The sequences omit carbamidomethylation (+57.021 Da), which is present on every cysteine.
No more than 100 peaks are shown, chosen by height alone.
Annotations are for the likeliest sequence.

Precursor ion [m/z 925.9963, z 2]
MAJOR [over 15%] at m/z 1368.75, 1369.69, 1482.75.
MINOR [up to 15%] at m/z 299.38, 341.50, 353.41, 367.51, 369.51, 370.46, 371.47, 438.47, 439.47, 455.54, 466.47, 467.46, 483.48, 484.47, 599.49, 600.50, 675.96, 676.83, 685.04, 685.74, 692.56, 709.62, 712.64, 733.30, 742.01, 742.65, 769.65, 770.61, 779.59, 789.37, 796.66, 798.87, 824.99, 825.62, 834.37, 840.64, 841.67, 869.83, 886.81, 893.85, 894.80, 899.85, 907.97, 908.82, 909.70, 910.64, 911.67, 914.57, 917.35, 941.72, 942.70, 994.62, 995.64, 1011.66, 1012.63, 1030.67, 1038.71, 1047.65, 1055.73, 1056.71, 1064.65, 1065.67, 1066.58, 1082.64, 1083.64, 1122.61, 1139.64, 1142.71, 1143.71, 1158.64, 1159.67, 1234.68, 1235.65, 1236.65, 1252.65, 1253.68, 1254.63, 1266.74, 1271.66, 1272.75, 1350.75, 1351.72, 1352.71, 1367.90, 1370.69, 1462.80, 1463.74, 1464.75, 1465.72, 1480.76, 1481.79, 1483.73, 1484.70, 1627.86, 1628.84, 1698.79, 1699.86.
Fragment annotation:
m/z 371.47: y(3)
m/z 484.47: y(4)
m/z 599.49: y(5)
m/z 712.64: y(6)
m/z 769.65: y(7)
m/z 840.64: y(8)
m/z 941.72: y(9)
m/z 1055.73: y(10)
m/z 1142.71: y(11)
m/z 1368.75: y(13)
m/z 685.04: y(13)(2+)
m/z 1482.75: y(14)
m/z 742.01: y(14)(2+)
m/z 834.37: y(16)(2+)
m/z 483.48: b(5)
m/z 910.64: b(9)
m/z 1011.66: b(10)
m/z 1082.64: b(11)
m/z 1252.65: b(13)
m/z 1367.90: b(14)
m/z 1480.76: b(15)
m/z 1627.86: b(16)
m/z 353.41: y(3)-18
m/z 692.56: b(7)-17
m/z 994.62: b(10)-17
m/z 1065.67: b(11)-17
m/z 341.50: a(4)
m/z 455.54: a(5)
m/z 600.50: y(5) M+1
m/z 770.61: y(7) M+1
m/z 841.67: y(8) M+1
m/z 911.67: b(9) M+1
m/z 942.70: y(9) M+1
m/z 995.64: b(10)-17 M+1
m/z 1012.63: b(10) M+1
m/z 1056.71: y(10) M+1
m/z 1066.58: b(11)-17 M+1
m/z 1083.64: b(11) M+1
m/z 1143.71: y(11) M+1
m/z 1253.68: b(13) M+1
m/z 1369.69: y(13) M+1
m/z 1481.79: b(15) M+1
m/z 1483.73: y(14) M+1
m/z 1628.84: b(16) M+1
Possible peptides:
1. LAALNPESNTAGLDIFAK[Label:13C(6)] (near certain)
Modifications: a heavy SILAC label on K18
Elemental formula: C76[13C]6H133N21O27
Theoretical neutral mass: 1849.9881 Da
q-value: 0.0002
Organism: Homo sapiens
Neutral mass: 1849.978 Da

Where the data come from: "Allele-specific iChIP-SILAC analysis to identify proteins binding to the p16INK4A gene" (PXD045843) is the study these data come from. Source species: Homo sapiens. The sample: strain: HCT116; material: cells; treatment: anti-FLAG immunoprecipitation (iChIP of p16INK4A locus). Proteins were proteolysed with trypsin. The spectra come from LTQ Orbitrap Velos, and fragmentation was by CID. Fragments were measured at unit resolution, so match them within 0.5 m/z.